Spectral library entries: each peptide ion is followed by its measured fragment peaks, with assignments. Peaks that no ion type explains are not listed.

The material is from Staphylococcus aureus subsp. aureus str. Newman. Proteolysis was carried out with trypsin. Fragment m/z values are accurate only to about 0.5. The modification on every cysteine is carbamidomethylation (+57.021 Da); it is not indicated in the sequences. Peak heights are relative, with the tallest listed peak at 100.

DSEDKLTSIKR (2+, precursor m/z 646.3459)
> 288.24/7% = b5++
> 314.26/8% = b3-H2O+
> 414.43/5% = y7-H2O++
> 416.29/4% = y3+
> 423.30/20% = y7++
> 447.12/6% = b4+
> 480.78/16% = y8++
> 503.34/12% = y4+
> 536.37/11% = y9-H2O++
> 545.39/8% = y9++
> 579.97/13% = y10-H2O++
> 588.93/98% = y10++
> 604.41/45% = y5+
> 637.16/100% = parent-H2O++
> 688.36/14% = b6+
> 717.49/50% = y6+
> 718.58/5% = y6+ isotope
> 845.55/18% = y7+
> 846.60/4% = y7+ isotope
> 960.64/14% = y8+
> 1117.63/6% = b10+
Probability: 0.99

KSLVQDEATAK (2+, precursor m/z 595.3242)
> 390.25/15% = y4+
> 428.30/15% = b4+
> 501.26/7% = y5-H2O+
> 519.31/30% = y5+
> 586.19/100% = parent-H2O++
> 634.44/15% = y6+
> 653.51/7% = b6-H2O+
> 671.45/30% = b6+
> 744.33/6% = y7-H2O+
> 745.38/11% = y7-NH3+
> 762.36/38% = y7+
> 763.40/6% = y7+ isotope
> 800.47/12% = b7+
> 843.42/6% = y8-H2O+
> 861.46/35% = y8+
> 862.61/8% = y8+ isotope
> 871.48/6% = b8+
> 954.53/8% = b9-H2O+
> 972.55/12% = b9+
> 974.58/35% = y9+
> 975.62/6% = y9+ isotope
> 1043.60/28% = b10+
> 1044.68/8% = b10+ isotope
> 1061.58/72% = y10+
> 1062.58/18% = y10+ isotope
Probability: 0.99